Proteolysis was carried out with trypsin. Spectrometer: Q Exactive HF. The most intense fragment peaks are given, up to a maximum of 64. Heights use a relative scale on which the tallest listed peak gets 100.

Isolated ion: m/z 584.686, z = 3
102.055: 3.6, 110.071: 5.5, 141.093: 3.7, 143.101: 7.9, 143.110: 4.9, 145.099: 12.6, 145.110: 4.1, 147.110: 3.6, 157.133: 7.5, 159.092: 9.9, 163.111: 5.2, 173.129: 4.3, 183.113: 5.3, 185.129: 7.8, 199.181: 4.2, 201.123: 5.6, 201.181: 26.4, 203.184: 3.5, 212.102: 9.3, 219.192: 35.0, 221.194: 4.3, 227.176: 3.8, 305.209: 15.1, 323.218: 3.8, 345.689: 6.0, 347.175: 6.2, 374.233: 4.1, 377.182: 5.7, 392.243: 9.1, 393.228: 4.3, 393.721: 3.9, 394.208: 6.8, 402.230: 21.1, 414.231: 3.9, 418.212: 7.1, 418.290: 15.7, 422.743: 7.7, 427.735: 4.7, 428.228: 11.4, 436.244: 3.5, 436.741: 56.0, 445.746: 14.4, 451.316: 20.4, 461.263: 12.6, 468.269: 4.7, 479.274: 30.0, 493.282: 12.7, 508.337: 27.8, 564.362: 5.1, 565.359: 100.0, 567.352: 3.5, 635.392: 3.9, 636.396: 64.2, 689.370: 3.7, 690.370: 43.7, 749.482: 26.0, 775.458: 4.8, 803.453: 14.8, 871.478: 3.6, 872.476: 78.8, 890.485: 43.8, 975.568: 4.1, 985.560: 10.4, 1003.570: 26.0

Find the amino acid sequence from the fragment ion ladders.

The 3+ precursor at m/z 584.686 corresponds to a neutral mass of 1751.036 Da.

y ions in order from the C-terminus, measured from water plus a proton (19.018):
y1 451.316: +432.298 = K(+304.21)
y2 508.337: +57.021 = G
y3 565.359: +57.022 = G
y4 636.396: +71.037 = A
y5 749.482: +113.086 = L/I
Interval from the last y ion to the full peptide (MH+): 1002.56 = a gap that this step does not resolve

b ladder as read from the N-terminus, with a proton (1.007) as the base:
b1 392.243: +391.236 = S with the terminal +304.21
b2 479.274: +87.031 = S
b4 690.370: +211.096 = a gap (could be N + P, in either order)
b5 803.453: +113.083 = L/I
b6 890.485: +87.032 = S
b7 1003.570: +113.085 = L/I

These singly charged ions give only part of the sequence: (itraq8)-SS<211.096>LSLLAGGK(itraq8). Read L as L or I.

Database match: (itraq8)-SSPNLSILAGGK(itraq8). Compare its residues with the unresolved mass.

- PN: calculated 211.096, observed 211.096
Peptide mass: 1751.040 Da (calculated).

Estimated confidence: 0.99
Fragment annotation: [(565.36, "y3"), (872.48, "b6-18"), (636.40, "y4"), (890.49, "b6"), (690.37, "b4"), (479.27, "b2"), (508.34, "y2"), (1003.57, "b7"), (749.48, "y5"), (451.32, "y1"), (305.21, "cleaved tag"), (803.45, "b5"), (461.26, "b2-18"), (985.56, "b7-18"), (212.10, "internal PN"), (392.24, "b1"), (185.13, "internal LA"), (157.13, "internal LA-28"), (201.12, "internal LS"), (183.11, "internal LS-18"), (775.46, "a5"), (173.13, "internal LS-28"), (199.18, "internal IL-28"), (975.57, "a7"), (227.18, "internal IL")]